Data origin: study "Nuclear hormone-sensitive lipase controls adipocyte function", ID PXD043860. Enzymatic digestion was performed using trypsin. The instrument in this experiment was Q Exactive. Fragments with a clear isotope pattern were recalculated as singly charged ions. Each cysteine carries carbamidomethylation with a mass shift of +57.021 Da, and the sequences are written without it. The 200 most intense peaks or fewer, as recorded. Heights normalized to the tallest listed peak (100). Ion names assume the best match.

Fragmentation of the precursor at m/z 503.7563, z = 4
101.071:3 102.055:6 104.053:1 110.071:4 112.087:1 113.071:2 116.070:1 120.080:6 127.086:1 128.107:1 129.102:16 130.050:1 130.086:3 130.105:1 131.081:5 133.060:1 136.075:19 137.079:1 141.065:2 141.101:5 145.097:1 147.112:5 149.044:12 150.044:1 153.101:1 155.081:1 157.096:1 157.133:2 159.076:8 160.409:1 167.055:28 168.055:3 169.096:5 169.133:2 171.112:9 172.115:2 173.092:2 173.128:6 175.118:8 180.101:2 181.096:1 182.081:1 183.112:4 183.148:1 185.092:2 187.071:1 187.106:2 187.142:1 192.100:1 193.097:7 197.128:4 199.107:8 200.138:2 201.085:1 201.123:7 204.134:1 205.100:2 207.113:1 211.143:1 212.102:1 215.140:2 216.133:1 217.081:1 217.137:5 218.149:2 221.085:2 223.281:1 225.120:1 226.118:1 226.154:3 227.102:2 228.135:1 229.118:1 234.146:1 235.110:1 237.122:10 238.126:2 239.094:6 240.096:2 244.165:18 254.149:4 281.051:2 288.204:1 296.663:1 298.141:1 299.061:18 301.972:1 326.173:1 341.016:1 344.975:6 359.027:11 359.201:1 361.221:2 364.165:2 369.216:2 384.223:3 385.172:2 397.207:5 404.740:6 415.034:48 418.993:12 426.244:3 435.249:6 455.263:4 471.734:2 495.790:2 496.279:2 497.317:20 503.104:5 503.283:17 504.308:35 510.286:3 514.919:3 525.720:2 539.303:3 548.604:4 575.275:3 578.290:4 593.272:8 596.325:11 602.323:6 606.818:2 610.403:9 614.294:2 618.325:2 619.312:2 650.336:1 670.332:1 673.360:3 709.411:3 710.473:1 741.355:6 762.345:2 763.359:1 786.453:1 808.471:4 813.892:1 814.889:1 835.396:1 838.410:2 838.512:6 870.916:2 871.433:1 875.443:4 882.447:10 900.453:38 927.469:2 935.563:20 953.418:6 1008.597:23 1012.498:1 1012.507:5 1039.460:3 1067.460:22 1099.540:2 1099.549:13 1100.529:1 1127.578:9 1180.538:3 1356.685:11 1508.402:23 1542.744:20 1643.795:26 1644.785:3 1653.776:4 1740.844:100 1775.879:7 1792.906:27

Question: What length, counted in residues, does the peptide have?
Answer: Length: 19 residues.

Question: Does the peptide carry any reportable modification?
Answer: None to report.

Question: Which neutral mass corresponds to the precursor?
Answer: (m/z − 1.00728) × 4 = 2010.996 Da.

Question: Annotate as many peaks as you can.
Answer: 175.118 [y1+], 361.221 [y3+], 875.443 [y7+], 1012.507 [y8+], 1099.549 [y9+], 606.818 [y10++], 650.336 [y11++], 1356.685 [y12+], 1542.744 [y14+], 514.919 [y14+++], 1643.795 [y15+], 548.604 [y15+++], 1740.844 [y16+], 870.916 [y16++], 927.469 [y17++], 159.076 [b2+], 369.216 [b4+], 762.345 [b15++], 670.332 [y12-NH3++], 763.359 [y14-NH3++], 813.892 [y15-NH3++], 141.065 [b2-H2O+], 254.149 [b3-H2O+], 131.081 [a2+], 244.165 [a3+], 385.172 [PTGE internal], 101.071 [immonium Q], 102.055 [immonium E], 110.071 [immonium H], 112.087 [immonium R-NH3], 1644.785 [y15+ isotope]

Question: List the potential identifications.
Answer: ASLPTGEGSISHEEQKSVR [99%]

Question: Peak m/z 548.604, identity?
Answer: m/z 548.604 is identified as y15+++, representing the last 15 residues (TGEGSISHEEQKSVR), charge 3+.